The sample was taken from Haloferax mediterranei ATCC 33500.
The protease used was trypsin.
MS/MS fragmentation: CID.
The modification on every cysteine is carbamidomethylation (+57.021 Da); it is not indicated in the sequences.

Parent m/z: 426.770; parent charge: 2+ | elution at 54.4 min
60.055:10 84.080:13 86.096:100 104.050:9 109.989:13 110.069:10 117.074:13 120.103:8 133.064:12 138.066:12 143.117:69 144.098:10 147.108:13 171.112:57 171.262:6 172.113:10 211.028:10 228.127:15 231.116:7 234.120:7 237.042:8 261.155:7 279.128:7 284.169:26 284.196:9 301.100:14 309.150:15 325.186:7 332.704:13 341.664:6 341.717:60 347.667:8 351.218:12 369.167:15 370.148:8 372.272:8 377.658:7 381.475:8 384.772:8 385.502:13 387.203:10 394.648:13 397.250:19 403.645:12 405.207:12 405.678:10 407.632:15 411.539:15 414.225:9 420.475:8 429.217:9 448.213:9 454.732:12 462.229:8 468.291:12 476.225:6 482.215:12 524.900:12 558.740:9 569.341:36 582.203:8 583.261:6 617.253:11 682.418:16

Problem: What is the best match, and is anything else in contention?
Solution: GILTAIHK
Est. probability: 95%

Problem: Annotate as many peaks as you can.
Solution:
- imm K-NH3, 84.080
- imm L/I, 86.096
- imm H, 110.069
- a2, 143.117
- b2, 171.112
- b2 isotope, 172.113
- y2, 284.169
- b3, 284.196
- y6-H2O++, 332.704
- y6++, 341.717
- y3, 397.250
- y4, 468.291
- y5, 569.341
- y6, 682.418

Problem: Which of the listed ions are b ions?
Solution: b2 and b3.